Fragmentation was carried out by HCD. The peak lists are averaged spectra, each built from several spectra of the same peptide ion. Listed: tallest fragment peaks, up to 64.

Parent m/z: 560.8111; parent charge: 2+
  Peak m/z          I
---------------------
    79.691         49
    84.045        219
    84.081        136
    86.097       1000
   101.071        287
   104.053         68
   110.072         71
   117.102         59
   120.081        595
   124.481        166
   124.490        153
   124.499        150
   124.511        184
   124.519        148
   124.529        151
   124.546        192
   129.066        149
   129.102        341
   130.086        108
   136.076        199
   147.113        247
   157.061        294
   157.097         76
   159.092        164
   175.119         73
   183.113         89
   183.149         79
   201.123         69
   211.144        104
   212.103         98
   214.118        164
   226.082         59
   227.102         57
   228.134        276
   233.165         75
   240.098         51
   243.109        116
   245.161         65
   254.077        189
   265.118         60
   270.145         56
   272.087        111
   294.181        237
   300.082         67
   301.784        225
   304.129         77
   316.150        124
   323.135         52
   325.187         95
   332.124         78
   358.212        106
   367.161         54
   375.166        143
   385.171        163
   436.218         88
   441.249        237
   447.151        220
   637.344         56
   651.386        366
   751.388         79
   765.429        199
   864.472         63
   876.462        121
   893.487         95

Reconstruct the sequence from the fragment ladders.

At charge 2+, a precursor m/z of 560.8111 gives a neutral mass of 1119.608 Da.

y ions, from the C-terminus, starting at water plus a proton (19.018):
y1 147.113: +128.095 = K
y2 294.181: +147.068 = F
y3 441.249: +147.068 = F
y5 651.386: +210.137 = maybe L/I + P; order not shown
y6 765.429: +114.043 = N
y7 893.487: +128.058 = Q
The gap from the last y ion to the whole peptide (MH+) is 227.13, which corresponds to maybe A + R, or L/I + N, or Q + V; order not shown

b ions read from the N-terminal end; the starting point is a proton (1.007):
b? 129.066: +128.059 = maybe Q, or A + G; order not shown
b? 228.134: +99.068 = V

Together the steps give [128.059]VQN[210.137]FFK, with each open stretch written as its mass.

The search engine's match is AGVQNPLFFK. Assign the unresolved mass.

128.059 = AG (calculated 128.059)
210.137 = PL (calculated 210.137)
The peptide's calculated mass is 1119.608 Da.

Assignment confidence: secure
Interpreted peaks: 86.097 (imm. L/I) | 120.081 (imm. F) | 651.386 (y5) | 129.102 (y1-H2O) | 101.071 (a2) | 228.134 (b3) | 147.113 (y1) | 441.249 (y3) | 294.181 (y2) | 84.045 (imm. Q-NH3) | 765.429 (y6) | 129.066 (b2) | 84.081 (imm. K-NH3) | 876.462 (y7-NH3) | 130.086 (y1-NH3) | 358.212 (internal-PLF) | 325.187 (internal-NPL) | 893.487 (y7)